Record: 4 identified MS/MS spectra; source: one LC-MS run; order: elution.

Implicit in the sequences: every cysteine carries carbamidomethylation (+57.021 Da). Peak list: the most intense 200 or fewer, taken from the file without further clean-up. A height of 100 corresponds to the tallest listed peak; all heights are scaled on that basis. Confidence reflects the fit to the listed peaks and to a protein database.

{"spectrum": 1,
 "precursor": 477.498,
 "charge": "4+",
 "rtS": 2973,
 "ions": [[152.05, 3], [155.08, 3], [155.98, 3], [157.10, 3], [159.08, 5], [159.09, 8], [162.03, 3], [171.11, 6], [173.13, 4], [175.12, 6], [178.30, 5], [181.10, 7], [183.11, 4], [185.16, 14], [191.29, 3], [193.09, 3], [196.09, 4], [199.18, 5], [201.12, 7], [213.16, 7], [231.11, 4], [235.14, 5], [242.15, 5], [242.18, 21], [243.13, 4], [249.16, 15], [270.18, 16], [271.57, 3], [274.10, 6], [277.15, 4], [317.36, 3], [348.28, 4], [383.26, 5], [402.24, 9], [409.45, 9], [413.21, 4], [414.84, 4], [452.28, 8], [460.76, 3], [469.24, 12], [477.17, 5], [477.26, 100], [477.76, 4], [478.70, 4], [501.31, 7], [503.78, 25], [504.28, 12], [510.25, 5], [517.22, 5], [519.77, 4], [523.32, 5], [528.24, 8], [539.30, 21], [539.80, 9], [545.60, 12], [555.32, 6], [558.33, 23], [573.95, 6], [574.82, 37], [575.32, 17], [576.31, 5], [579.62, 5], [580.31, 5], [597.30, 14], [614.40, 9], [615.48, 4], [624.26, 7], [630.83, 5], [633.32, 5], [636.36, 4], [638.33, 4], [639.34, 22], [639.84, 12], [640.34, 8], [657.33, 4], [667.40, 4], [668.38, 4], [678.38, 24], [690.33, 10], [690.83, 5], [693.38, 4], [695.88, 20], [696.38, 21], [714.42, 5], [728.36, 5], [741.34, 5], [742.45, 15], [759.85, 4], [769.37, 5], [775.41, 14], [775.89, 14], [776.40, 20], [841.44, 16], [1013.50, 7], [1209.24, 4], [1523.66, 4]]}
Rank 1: VAWCLEAASLSHRPGPR
Posterior probability: 0.99
Runners-up: -
PTMs: only the fixed ones
Calculated monoisotopic mass: 1905.9632 Da
Peak annotations: 574.82 y11^2 | 503.78 y9^2 | 639.34 y12^2 | 696.38 y13^2 isotope | 539.30 y10^2 | 776.40 y14^2 isotope | 695.88 y13^2 | 575.32 y11^2 isotope | 775.89 y14^2 | 504.28 y9^2 isotope | 639.84 y12^2 isotope | 539.80 y10^2 isotope | 640.34 y12^2 2nd isotope | 159.09 imm(W) | 171.11 b2 | 175.12 y1 | 517.22 b4 | 579.62 y15^3 | 630.83 y12-17^2 | 741.34 b6-18
Probably co-isolated: RSPLTYGVGVLNR [z=3] - 402.24 y3 | 501.31 y4 | 555.32 b5 | 558.33 y5 | 714.42 y7 | 775.41 b7

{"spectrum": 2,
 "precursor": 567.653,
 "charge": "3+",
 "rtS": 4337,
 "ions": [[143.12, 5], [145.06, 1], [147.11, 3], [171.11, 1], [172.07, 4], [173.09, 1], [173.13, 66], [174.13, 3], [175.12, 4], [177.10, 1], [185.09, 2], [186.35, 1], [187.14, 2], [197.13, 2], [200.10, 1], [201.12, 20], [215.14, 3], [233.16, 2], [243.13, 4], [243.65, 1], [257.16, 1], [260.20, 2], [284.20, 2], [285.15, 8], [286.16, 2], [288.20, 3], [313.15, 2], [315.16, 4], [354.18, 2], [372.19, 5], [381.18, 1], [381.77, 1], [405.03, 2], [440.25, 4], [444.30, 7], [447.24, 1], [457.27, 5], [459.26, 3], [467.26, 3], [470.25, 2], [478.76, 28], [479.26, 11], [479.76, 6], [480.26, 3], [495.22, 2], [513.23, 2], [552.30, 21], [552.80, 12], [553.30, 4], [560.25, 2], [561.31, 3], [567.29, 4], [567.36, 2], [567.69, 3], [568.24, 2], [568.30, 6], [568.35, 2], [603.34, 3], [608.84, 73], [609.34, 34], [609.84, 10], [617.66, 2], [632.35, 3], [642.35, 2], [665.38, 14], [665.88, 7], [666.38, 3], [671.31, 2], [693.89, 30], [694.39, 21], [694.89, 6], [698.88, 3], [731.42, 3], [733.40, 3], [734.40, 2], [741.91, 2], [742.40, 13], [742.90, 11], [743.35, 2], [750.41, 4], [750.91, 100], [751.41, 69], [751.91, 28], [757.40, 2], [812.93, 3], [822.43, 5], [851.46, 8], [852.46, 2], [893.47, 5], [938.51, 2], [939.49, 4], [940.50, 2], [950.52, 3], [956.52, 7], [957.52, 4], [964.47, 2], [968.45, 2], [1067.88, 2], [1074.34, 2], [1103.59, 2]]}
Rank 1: SINGILFPGGSVDLRR
Posterior probability: 0.99
Runners-up: -
PTMs: none
Calculated monoisotopic mass: 1699.9370 Da
Peak annotations: 750.91 y14^2 | 608.84 y11^2 | 751.41 y14^2 isotope | 173.13 a2 | 609.34 y11^2 isotope | 693.89 y13^2 | 751.91 y14^2 2nd isotope | 478.76 y9^2 | 552.30 y10^2 | 694.39 y13^2 isotope | 201.12 b2 | 665.38 y12^2 | 742.40 y14-17^2 | 552.80 y10^2 isotope | 479.26 y9^2 isotope | 742.90 y14-17^2 isotope | 609.84 y11^2 2nd isotope | 285.15 int. ING | 956.52 b10 | 665.88 y12^2 isotope | 444.30 y3 | 694.89 y13^2 2nd isotope | 479.76 y9^2 2nd isotope | 372.19 b4 | 143.12 int. GI-28 | 175.12 y1 | 315.16 b3 | 172.07 int. NG | 939.49 b10-17 | 553.30 y10^2 2nd isotope | 957.52 b10 isotope | 174.13 a2 isotope | 666.38 y12^2 2nd isotope | 467.26 b5-18 | 354.18 b4-18 | 470.25 y9-17^2 | 741.91 y14-18^2 | 513.23 int. PGGSVD | 286.16 int. ING isotope | 940.50 b10-17 isotope | 284.20 int. GIL | 1103.59 y10 | 171.11 int. GI | 145.06 int. GS
Probably co-isolated: THVADFAPEVAWVTR [z=3] - 561.31 y4 | 632.35 y5 | 671.31 b6 | 731.42 y6

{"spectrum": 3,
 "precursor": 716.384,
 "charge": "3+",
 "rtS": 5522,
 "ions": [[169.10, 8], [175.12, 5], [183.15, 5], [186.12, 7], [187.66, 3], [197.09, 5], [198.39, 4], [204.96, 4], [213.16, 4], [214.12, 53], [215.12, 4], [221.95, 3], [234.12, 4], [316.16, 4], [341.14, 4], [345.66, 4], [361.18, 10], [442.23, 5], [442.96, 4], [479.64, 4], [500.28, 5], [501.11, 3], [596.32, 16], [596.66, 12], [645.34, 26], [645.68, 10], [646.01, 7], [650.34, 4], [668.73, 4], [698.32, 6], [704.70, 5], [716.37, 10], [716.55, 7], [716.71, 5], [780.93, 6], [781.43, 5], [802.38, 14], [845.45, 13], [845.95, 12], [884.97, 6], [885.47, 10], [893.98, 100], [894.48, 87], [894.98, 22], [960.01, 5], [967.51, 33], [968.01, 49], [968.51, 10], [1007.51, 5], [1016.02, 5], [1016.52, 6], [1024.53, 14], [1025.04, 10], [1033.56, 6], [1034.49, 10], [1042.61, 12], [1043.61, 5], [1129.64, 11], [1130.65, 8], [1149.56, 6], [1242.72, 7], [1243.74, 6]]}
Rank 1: VNFPENGFLSPDKLSLLEK
Posterior probability: 0.90
Runners-up: -
PTMs: none
Calculated monoisotopic mass: 2146.1310 Da
Peak annotations: 893.98 y16^2 | 894.48 y16^2 isotope | 214.12 b2 | 968.01 y17^2 isotope | 967.51 y17^2 | 645.34 y17^3 | 894.98 y16^2 2nd isotope | 596.32 y16^3 | 1024.53 y18^2 | 845.45 y15^2 | 1042.61 y9 | 845.95 y15^2 isotope | 596.66 y16^3 isotope | 1129.64 y10 | 361.18 b3 | 968.51 y17^2 2nd isotope | 645.68 y17^3 isotope | 1025.04 y18^2 isotope | 885.47 y16-17^2 | 1130.65 y10 isotope | 186.12 a2 | 1242.72 y11 | 646.01 y17^3 2nd isotope | 884.97 y16-18^2 | 780.93 y14^2 | 1016.52 y18-17^2 isotope | 781.43 y14^2 isotope | 197.09 b2-17 | 1016.02 y18-17^2 | 1043.61 y9 isotope | 215.12 b2 isotope | 341.14 int. PEN

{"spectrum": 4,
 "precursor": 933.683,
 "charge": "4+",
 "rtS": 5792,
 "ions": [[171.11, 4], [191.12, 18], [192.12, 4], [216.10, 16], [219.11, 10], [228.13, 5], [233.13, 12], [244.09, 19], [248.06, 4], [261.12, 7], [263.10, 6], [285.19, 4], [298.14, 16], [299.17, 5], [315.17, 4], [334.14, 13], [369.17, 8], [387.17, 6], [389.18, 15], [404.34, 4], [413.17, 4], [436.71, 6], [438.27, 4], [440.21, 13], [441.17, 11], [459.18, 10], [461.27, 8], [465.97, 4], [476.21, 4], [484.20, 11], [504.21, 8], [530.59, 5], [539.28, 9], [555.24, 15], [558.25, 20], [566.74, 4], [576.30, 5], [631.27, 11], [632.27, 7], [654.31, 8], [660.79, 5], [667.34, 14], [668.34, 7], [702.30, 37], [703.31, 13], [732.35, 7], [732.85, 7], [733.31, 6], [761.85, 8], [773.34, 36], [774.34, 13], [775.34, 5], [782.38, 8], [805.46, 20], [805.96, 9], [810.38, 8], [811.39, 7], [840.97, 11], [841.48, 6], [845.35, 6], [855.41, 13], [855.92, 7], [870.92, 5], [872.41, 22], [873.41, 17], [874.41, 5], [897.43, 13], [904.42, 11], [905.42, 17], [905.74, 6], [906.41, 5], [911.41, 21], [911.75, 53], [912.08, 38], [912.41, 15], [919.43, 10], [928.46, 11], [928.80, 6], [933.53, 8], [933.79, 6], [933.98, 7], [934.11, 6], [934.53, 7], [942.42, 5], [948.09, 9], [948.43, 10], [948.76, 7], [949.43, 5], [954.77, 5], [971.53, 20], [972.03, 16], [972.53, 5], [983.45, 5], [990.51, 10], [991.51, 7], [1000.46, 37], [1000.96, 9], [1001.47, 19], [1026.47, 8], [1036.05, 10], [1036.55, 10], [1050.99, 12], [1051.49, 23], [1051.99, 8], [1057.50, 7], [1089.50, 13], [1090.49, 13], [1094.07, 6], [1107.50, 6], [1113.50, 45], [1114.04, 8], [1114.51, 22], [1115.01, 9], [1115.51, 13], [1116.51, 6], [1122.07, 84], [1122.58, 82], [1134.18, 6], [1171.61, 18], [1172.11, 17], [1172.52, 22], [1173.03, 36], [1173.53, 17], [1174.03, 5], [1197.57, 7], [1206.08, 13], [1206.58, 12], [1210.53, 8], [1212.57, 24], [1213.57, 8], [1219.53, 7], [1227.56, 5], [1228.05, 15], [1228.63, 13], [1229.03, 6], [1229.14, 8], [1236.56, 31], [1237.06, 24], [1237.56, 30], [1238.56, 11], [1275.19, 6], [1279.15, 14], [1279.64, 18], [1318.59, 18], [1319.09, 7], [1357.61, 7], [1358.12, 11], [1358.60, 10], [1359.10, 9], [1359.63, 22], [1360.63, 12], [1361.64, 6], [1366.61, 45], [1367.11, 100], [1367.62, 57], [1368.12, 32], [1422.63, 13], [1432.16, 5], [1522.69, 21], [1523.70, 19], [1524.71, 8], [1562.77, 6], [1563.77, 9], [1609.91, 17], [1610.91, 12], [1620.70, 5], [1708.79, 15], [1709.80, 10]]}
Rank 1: AFDPEAAAVQPYQDQTYQSVYFVSESFSDAKDK
Posterior probability: 0.99
Runners-up: -
PTMs: none
Calculated monoisotopic mass: 3730.6951 Da
Peak annotations: 1367.11 y23^2 isotope | 1367.62 y23^2 2nd isotope | 911.75 y23^3 isotope | 1113.50 y10 | 1366.61 y23^2 | 912.08 y23^3 2nd isotope | 702.30 b7 | 1000.46 b10 | 773.34 b8 | 1173.03 y20^2 isotope | 1368.12 y23^2 3rd isotope | 1236.56 y21^2 | 1237.56 y21^2 2nd isotope | 1212.57 y11 | 1237.06 y21^2 isotope | 1051.49 y18^2 isotope | 872.41 b9 | 1114.51 y10 isotope | 1172.52 y20^2 | 1359.63 y12 | 911.41 y23^3 | 1522.69 y13 | 1001.47 b10 isotope | 1523.70 y13 isotope | 191.12 a2 | 1173.53 y20^2 2nd isotope | 873.41 b9 isotope | 298.14 int. PEA | 912.41 y23^3 3rd isotope | 1708.79 y15 | 1228.05 y21-17^2 | 440.21 y8-18^2 | 774.34 b8 isotope | 703.31 b7 isotope | 897.43 y8 | 1115.51 y10 2nd isotope | 334.14 b3 | 1360.63 y12 isotope | 1050.99 y18^2 | 1358.12 y23-18^2 isotope | 631.27 b6 | 219.11 b2 | 1709.80 y15 isotope | 539.28 int. PEAAAV | 461.27 y4 | 1524.71 y13 2nd isotope | 810.38 y7 | 1051.99 y18^2 2nd isotope | 504.21 int. PYQD | 369.17 int. PEAA | 761.85 y13^2 | 1213.57 y11 isotope | 1026.47 y9 | 632.27 int. PYQDQ | 1357.61 y23-18^2 | 811.39 y7 isotope | 733.31 int. PYQDQT | 1116.51 y10 3rd isotope | 1361.64 y12 2nd isotope | 1174.03 y20^2 3rd isotope | 983.45 b10-17 | 1227.56 y21-18^2 | 775.34 b8 2nd isotope | 576.30 y5 | 874.41 b9 2nd isotope | 299.17 int. AVQ | 315.17 int. QSV | 192.12 a2 isotope
Probably co-isolated: SGPFGQIFRPDNFVFGQSGAGNNWAK [z=3] - 389.18 b4 | 904.42 y9 | 990.51 b9 | 1089.50 y11 | 1562.77 b14

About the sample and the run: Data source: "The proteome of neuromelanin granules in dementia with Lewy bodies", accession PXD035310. The sample derives from Homo sapiens. Digestion was done with trypsin. MS/MS on Orbitrap Fusion Lumos, fragmentation by HCD.